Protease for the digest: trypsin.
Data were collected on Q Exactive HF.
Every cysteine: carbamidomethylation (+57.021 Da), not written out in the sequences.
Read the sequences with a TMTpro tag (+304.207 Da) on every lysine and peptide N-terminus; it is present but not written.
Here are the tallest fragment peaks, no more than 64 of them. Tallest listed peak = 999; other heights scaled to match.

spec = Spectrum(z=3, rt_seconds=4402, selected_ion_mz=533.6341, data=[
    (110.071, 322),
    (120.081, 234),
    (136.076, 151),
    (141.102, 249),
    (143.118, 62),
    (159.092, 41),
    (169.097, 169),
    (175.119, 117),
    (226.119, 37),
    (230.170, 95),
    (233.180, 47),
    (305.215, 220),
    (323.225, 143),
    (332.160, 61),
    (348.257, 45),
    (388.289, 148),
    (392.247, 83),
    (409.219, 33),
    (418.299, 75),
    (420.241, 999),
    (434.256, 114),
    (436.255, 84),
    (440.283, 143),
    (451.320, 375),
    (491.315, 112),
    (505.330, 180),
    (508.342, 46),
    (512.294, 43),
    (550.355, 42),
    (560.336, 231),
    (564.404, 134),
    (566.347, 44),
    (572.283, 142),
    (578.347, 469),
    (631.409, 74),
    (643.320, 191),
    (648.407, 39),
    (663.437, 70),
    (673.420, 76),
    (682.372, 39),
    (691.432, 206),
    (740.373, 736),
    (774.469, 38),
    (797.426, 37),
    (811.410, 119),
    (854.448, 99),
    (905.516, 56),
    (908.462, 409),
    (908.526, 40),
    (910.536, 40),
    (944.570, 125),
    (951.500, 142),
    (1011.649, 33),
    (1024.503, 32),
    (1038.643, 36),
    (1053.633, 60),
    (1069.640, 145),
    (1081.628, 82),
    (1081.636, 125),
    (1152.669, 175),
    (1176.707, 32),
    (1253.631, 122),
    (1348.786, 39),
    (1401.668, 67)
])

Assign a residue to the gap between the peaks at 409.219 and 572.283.
gap=163.064; residue=tyrosine (Y); residue mass=163.063

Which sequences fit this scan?
1. SVSIPAPAYYAR, probability 0.99

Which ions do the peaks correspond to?
y1	175.119
y3	409.219
y4	572.283
y5	643.320
y6	740.373
y7	811.410
y8	908.462
b1	392.247
b2	491.315
b3	578.347
b4	691.432
b3-H2O	560.336
b4-H2O	673.420
a3	550.355
a4	663.437
int PAY	332.160
immonium Y	136.076
tag ion	305.215

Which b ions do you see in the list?
b1, b2, b3 and b4.

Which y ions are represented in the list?
y1, y3, y4, y5, y6, y7 and y8.